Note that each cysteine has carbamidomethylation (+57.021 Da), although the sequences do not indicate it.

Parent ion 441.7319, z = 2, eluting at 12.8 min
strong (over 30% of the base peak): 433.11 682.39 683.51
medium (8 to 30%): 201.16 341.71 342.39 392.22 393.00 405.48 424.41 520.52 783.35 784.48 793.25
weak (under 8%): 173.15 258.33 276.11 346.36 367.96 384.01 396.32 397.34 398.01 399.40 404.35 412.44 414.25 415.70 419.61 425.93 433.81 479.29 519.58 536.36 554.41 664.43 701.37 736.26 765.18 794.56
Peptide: VTYDKEK (prob. 99%)
Modified residues: none | Monoisotopic mass: 881.4494 Da | Error: -0.2 ppm | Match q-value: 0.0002 | Residues the ladder does not order: Y3-D4
Peaks accounted for:
  276.11 y2
  404.35 y3
  682.39 y5
  341.71 y5++
  783.35 y6
  392.22 y6++
  201.16 b2
  479.29 b4
  736.26 b6
  664.43 y5-H2O
  346.36 b3-H2O
  173.15 a2
  433.11 parent-H2O++
  683.51 y5 13C
  784.48 y6 13C

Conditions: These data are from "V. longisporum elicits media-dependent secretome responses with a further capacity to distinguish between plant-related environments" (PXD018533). The sample was prepared from Verticillium longisporum. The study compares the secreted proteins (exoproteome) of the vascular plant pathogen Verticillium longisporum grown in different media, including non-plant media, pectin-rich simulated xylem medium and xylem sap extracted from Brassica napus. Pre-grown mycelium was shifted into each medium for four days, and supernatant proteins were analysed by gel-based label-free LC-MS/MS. Protease used: trypsin. Data were collected with CID fragmentation on LTQ Orbitrap Velos. Low-resolution MS/MS; allow 0.5 m/z on fragment masses.